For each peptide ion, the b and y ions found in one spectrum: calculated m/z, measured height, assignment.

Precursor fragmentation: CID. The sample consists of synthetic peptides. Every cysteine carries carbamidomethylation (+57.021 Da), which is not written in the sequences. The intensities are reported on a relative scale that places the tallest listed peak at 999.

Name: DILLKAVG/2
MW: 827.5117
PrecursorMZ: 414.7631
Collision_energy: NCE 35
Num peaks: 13
175.108 10 y2
229.118 400 b2
300.708 40 y6^2
342.202 160 b3
357.250 10 y7^2
374.240 100 y4
377.247 150 b7^2
455.286 70 b4
487.324 310 y5
583.381 20 b5
600.408 999 y6
654.419 70 b6
753.487 90 b7

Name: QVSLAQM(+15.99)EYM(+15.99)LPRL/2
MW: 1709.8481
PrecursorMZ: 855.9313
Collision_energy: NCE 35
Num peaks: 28
288.203 62 y2
315.166 31 b3
385.256 999 y3
428.250 62 b4
498.340 531 y4
499.287 140 b5
542.762 31 y8^2
606.791 62 y9^2
627.346 546 b6
642.310 187 y10^2
645.375 406 y5
698.852 125 y11^2
742.368 453 y12^2
774.381 109 b7
790.384 343 b13^2
791.902 500 y13^2
808.439 375 y6
903.424 94 b8
937.481 343 y7
1066.487 156 b9
1084.517 515 y8
1212.575 484 y9
1213.523 359 b10
1283.612 406 y10
1326.607 515 b11
1396.696 94 y11
1423.660 47 b12
1483.728 265 y12

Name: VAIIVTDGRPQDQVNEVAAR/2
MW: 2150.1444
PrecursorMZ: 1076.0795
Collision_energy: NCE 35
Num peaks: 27
397.281 20 b4
416.262 60 y4
496.349 10 b5
545.304 10 y5
613.810 20 y11^2
659.347 30 y6
691.860 20 y12^2
712.424 40 b7
720.371 999 y13^2
758.416 30 y7
777.885 10 y14^2
828.408 10 y15^2
868.452 110 b16^2
886.474 669 y8
925.547 110 b9
934.485 10 y17^2
991.027 20 y18^2
1001.501 50 y9
1022.599 30 b10
1150.658 20 b11
1226.612 220 y11
1265.685 679 b12
1393.743 10 b13
1439.735 10 y13
1492.812 20 b14
1735.897 30 b16
1977.040 20 b19

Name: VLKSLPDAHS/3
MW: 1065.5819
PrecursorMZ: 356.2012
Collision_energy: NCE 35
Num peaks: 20
106.050 40 y1
157.577 90 y3^2
171.131 10 b3^2
213.160 130 b2
243.109 50 y2
263.616 979 y5^2
271.189 120 b5^2
314.146 70 y3
320.158 100 y6^2
341.255 80 b3
377.229 20 b7^2
412.747 30 b8^2
428.287 999 b4
429.173 200 y4
481.277 40 b9^2
484.264 539 y9^2
526.226 539 y5
541.371 240 b5
639.310 10 y6
726.342 40 y7

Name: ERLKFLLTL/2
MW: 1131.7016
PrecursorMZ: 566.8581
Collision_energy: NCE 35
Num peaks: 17
233.150 642 y2
286.151 119 b2
346.234 71 y3
394.245 71 b6^2
399.235 119 b3
450.787 452 b7^2
459.318 24 y4
501.311 738 b8^2
502.337 833 y8^2
527.330 333 b4
606.386 24 y5
674.398 166 b5
734.481 48 y6
787.482 547 b6
847.565 71 y7
900.567 999 b7
1001.614 48 b8

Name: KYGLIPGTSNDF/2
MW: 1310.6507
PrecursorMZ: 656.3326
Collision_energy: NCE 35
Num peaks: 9
462.271 60 b4
573.793 70 b11^2
575.355 939 b5
672.408 10 b6
737.310 999 y7
830.477 30 b8
850.394 60 y8
917.509 10 b9
1031.552 10 b10

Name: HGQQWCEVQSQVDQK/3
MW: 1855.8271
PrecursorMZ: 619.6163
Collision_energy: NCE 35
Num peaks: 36
226.106 80 b4^2
245.137 60 y4^2
275.171 120 y2
309.166 30 y5^2
319.146 50 b5^2
323.146 20 b3
352.682 80 y6^2
390.198 400 y3
399.161 170 b6^2
416.712 70 y7^2
451.205 100 b4
463.682 180 b7^2
466.246 90 y8^2
489.267 220 y4
513.217 829 b8^2
530.767 70 y9^2
577.246 450 b9^2
610.782 999 y10^2
637.284 160 b5
684.791 240 b11^2
703.822 20 y11^2
704.357 519 y6
734.325 829 b12^2
767.851 20 y12^2
791.839 190 b13^2
797.315 140 b6
832.416 470 y7
855.868 370 b14^2
860.391 20 y14^2
926.357 310 b7
931.484 70 y8
1025.426 140 b8
1060.527 50 y9
1153.484 40 b9
1220.558 10 y10
1240.516 10 b10

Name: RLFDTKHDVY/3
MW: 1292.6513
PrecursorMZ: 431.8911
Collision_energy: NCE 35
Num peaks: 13
182.081 360 y1
270.192 20 b2
281.150 60 y2
381.693 999 y6^2
417.261 100 b3
449.748 20 b7^2
507.262 709 b8^2
532.288 649 b4
533.235 190 y4
556.796 879 b9^2
633.336 20 b5
761.430 20 b6
762.378 10 y6